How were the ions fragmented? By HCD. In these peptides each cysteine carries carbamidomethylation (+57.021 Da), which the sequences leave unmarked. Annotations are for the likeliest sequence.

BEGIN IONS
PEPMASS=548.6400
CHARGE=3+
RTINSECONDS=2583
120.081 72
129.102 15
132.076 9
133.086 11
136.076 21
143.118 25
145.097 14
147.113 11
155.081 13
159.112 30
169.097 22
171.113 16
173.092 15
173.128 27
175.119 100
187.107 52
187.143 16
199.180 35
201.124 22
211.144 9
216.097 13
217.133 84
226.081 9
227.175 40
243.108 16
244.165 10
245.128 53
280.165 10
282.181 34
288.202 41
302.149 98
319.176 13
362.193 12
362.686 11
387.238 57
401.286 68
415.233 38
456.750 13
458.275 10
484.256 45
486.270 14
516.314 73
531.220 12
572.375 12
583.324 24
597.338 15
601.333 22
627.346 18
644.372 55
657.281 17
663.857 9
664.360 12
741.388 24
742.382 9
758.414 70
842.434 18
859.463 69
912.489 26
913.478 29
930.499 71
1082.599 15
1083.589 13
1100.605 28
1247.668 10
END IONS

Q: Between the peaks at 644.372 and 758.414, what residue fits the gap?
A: A gap of 114.042 fits asparagine (N), residue mass 114.043.

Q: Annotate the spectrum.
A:
* 120.081 = immonium F
* 143.118 = internal-GI-CO
* 145.097 = internal-AT-CO
* 155.081 = internal-AT-H2O
* 159.112 = a2
* 169.097 = b2-H2O
* 171.113 = internal-GI
* 173.092 = internal-AT
* 173.128 = internal-SL-CO
* 175.119 = y1
* 187.107 = b2
* 199.180 = internal-LI-CO
* 201.124 = internal-SL
* 211.144 = internal-LP
* 216.097 = internal-TN
* 217.133 = internal-PF-CO
* 227.175 = internal-LI
* 243.108 = internal-NQ
* 245.128 = internal-PF
* 282.181 = b3-H2O
* 288.202 = y2
* 302.149 = internal-PFG
* 401.286 = y3
* 415.233 = internal-LPFG
* 456.750 = y8-H2O++
* 486.270 = internal-PFGIA
* 516.314 = y4
* 583.324 = b6-H2O
* 601.333 = b6
* 627.346 = y5-NH3
* 644.372 = y5
* 663.857 = y12-H2O++
* 664.360 = y12-H2O++ isotope
* 741.388 = y6-NH3
* 758.414 = y6
* 842.434 = y7-NH3
* 859.463 = y7
* 912.489 = y8-H2O
* 913.478 = y8-NH3
* 930.499 = y8
* 1082.599 = y10-H2O
* 1100.605 = y10
* 1247.668 = y11

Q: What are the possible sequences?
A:
1. VSLPFGIATNQDLIR - 99%

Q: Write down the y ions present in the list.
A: y1, y2, y3, y4, y5, y6, y7, y8, y10 and y11.

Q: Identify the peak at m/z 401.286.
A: m/z 401.286: y3, the last 3 residues (LIR), charge 1+.